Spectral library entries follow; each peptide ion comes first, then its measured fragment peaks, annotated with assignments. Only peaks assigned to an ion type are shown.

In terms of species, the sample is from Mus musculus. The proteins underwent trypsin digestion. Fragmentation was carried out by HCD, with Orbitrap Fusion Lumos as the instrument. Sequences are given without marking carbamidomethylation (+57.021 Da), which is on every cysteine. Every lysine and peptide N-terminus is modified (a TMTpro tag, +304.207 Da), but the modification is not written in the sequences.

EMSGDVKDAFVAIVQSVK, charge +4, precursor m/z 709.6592
120.081 29 imm. F
228.134 8 internal-VQ
284.197 4 internal-VAI
297.156 5 internal-VQS-H2O
305.215 9 intact tag
315.166 5 internal-VQS
318.182 4 internal-AFV
374.238 11 y4-H2O^2
434.258 8 b1
451.320 100 y1
548.336 27 internal-KD
550.389 40 y2
565.297 7 b2
637.422 64 y3
647.409 7 internal-DVK
652.328 7 b3
678.380 20 b7^2
735.892 48 b8^2
747.466 9 y4-H2O
748.456 16 y4-NH3
765.480 30 y4
771.411 87 b9^2
824.378 34 b5
844.945 89 b10^2
864.551 12 y5
894.478 48 b11^2
923.445 4 b6
929.998 94 b12^2
986.541 14 b13^2
1036.074 4 b14^2
Est. probability: 0.99

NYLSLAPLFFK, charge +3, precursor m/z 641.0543
120.081 46 imm. F
136.076 11 imm. Y
169.097 10 internal-AP
183.149 55 internal-PL-CO
211.144 39 internal-PL
282.182 7 internal-LAP
305.215 25 intact tag
358.213 10 internal-PLF
419.258 19 b1
451.320 100 y1
478.300 8 y5^2
554.325 8 a2
582.321 42 b2
598.389 74 y2
695.406 27 b3
745.458 59 y3
764.427 77 b4-H2O
782.437 59 b4
858.541 12 y4
877.511 14 b5-H2O
895.524 26 b5
955.594 35 y5
966.559 40 b6
Est. probability: 0.99

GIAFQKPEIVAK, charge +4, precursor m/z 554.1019
101.071 5 imm. Q
120.081 55 imm. F
199.108 17 internal-PE-CO
227.103 48 internal-PE
276.135 8 internal-FQ
305.215 55 intact tag
340.187 21 internal-PEI
362.236 8 b1
439.255 4 internal-PEIV
447.327 4 a2
451.320 56 y1
475.320 24 b2
480.808 6 y6^2
518.364 3 a3
522.358 81 y2
530.363 3 internal-KP
546.358 68 b3
561.369 9 internal-QK
621.426 45 y3
627.398 100 b6^2
659.401 5 internal-KPE
665.431 3 a4
693.427 20 b4
696.954 4 y7^2
734.511 15 y4
740.446 21 b8^2
796.989 5 b9^2
821.486 10 b5
960.606 16 y6
Est. probability: 0.99